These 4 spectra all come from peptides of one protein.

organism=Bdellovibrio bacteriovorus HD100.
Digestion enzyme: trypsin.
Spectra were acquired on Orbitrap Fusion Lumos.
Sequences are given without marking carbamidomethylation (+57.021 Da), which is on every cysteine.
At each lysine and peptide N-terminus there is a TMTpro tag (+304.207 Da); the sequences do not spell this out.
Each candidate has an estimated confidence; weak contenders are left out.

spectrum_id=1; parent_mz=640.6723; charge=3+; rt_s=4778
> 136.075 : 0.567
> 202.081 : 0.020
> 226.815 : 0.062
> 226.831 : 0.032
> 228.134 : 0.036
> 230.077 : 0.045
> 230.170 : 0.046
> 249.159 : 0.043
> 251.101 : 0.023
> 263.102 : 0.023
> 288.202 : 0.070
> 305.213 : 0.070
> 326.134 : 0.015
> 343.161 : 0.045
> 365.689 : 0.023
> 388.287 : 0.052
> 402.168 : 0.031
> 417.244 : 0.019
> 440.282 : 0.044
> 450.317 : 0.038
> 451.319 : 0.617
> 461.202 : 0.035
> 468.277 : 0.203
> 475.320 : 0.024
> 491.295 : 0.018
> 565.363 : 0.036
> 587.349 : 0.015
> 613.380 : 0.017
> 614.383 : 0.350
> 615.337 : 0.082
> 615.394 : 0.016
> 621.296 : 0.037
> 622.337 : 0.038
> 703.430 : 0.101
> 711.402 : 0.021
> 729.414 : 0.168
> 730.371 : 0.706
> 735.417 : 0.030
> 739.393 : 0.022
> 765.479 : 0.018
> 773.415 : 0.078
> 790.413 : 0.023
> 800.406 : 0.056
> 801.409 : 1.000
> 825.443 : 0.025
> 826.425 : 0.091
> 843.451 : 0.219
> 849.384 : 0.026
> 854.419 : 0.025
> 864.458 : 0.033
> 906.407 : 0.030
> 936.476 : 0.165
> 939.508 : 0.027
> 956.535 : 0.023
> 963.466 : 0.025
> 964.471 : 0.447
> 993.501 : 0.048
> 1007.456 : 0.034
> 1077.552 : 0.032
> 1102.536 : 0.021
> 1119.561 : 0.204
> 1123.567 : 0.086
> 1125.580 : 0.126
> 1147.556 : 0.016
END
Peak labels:
m/z 451.319: y1
m/z 614.383: y2
m/z 729.414: y3
m/z 843.451: y4
m/z 956.535: y5
m/z 468.277: b1
m/z 730.371: b3
m/z 801.409: b4
m/z 964.471: b5
m/z 1077.552: b6
m/z 711.402: y3-H2O
m/z 825.443: y4-H2O
m/z 826.425: y4-NH3
m/z 939.508: y5-NH3
m/z 440.282: a1
m/z 587.349: a2
m/z 773.415: a4
m/z 936.476: a5
m/z 202.081: int ND-CO
m/z 228.134: int LN
m/z 230.077: int ND
m/z 263.102: int FD
m/z 343.161: int LND
m/z 136.075: imm(Y)
m/z 305.213: whole tag
Leading candidate: YFDAYLNDYK (confident, 99%)

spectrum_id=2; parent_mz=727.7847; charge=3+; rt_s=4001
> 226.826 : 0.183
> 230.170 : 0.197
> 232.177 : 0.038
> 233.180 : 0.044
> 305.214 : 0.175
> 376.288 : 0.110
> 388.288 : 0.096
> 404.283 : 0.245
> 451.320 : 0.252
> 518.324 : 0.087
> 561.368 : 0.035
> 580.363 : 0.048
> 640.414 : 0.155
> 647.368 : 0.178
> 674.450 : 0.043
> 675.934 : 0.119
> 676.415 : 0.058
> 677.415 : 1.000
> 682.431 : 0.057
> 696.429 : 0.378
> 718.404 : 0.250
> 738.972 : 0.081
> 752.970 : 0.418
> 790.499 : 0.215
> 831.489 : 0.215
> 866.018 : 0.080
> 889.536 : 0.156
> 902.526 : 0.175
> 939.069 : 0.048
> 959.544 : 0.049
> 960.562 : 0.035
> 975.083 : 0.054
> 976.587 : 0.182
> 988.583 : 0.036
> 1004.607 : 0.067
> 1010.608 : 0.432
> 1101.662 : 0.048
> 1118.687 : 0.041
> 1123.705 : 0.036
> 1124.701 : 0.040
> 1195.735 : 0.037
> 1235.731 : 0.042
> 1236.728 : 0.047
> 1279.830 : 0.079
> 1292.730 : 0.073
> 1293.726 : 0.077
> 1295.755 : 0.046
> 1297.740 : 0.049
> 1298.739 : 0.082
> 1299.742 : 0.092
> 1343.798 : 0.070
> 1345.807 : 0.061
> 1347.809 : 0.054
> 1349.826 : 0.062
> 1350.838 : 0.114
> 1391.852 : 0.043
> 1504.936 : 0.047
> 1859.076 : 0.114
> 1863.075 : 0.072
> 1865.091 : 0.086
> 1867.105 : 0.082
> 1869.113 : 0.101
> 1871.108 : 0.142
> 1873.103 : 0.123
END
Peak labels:
m/z 451.320: y1
m/z 580.363: y2
m/z 677.415: y3
m/z 790.499: y4
m/z 1279.830: y6
m/z 640.414: y6^2
m/z 675.934: y7^2
m/z 889.536: y11^2
m/z 404.283: b1
m/z 518.324: b2
m/z 647.368: b3
m/z 718.404: b4
m/z 831.489: b5
m/z 902.526: b6
m/z 959.544: b7
m/z 1391.852: b8
m/z 696.429: b8^2
m/z 1504.936: b9
m/z 752.970: b9^2
m/z 866.018: b11^2
m/z 376.288: a1
m/z 561.368: int AGK
m/z 674.450: int LAGK
m/z 305.214: whole tag
Leading candidate: VNEALAGKLPEK (confident, 99%)

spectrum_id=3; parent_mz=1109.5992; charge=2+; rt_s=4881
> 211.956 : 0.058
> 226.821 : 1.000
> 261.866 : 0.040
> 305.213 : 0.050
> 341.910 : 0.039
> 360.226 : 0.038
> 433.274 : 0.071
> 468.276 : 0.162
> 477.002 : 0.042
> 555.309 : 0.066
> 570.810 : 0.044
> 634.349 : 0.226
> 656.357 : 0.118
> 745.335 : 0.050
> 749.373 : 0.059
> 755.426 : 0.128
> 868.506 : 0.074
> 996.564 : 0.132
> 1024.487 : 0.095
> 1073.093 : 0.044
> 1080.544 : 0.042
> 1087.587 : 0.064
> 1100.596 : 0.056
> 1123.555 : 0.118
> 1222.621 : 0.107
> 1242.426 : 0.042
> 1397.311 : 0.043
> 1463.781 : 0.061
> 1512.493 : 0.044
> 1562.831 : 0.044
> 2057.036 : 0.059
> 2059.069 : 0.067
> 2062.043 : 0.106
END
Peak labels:
m/z 634.349: y6
m/z 749.373: y7
m/z 1024.487: y10
m/z 1123.555: y11
m/z 1222.621: y12
m/z 1562.831: y15
m/z 468.276: b1
m/z 555.309: b2
m/z 656.357: b3
m/z 755.426: b4
m/z 868.506: b5
m/z 996.564: b6
m/z 1100.596: parent-H2O^2
m/z 305.213: whole tag
Leading candidate: YSTVLQVVSSTDTSVTAR (confident, 99%)

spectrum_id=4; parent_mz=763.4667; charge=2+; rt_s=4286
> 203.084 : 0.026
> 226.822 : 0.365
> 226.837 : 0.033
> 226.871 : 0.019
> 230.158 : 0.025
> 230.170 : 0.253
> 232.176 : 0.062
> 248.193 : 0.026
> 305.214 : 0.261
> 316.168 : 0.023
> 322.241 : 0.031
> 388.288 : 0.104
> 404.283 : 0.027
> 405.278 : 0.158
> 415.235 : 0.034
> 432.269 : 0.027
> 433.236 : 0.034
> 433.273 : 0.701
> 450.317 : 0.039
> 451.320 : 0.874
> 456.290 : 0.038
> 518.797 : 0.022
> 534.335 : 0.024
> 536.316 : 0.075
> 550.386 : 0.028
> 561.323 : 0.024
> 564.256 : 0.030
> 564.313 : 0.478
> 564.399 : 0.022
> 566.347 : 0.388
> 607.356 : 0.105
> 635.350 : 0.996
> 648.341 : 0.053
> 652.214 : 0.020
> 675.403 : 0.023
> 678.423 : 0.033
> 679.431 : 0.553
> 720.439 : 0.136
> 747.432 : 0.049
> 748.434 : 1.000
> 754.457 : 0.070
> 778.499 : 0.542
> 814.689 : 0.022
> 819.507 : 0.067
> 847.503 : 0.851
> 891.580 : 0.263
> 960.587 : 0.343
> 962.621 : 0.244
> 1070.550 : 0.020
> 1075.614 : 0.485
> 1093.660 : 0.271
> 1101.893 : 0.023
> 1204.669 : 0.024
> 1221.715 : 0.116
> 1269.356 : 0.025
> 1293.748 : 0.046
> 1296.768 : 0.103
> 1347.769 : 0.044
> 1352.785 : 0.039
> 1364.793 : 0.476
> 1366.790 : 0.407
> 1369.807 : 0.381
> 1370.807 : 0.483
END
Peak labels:
m/z 451.320: y1
m/z 566.347: y2
m/z 679.431: y3
m/z 778.499: y4
m/z 891.580: y5
m/z 962.621: y6
m/z 1093.660: y7
m/z 433.273: b1
m/z 564.313: b2
m/z 635.350: b3
m/z 748.434: b4
m/z 847.503: b5
m/z 960.587: b6
m/z 1075.614: b7
m/z 405.278: a1
m/z 536.316: a2
m/z 607.356: a3
m/z 720.439: a4
m/z 819.507: a5
m/z 754.457: parent-H2O^2
m/z 203.084: int MA
m/z 316.168: int MAI
m/z 415.235: int MAIV
m/z 305.214: whole tag
Leading candidate: QMAIVLDK (confident, 99%)

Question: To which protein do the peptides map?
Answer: Protein translocase subunit SecD (secD, Q6MKZ2).

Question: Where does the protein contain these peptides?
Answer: YSTVLQVVSSTDTSVTAR (119-136), YFDAYLNDYK (137-146), VNEALAGKLPEK (243-254), QMAIVLDK (326-333).

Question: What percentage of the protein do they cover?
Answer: Of 564 residues, they cover 48 (9%).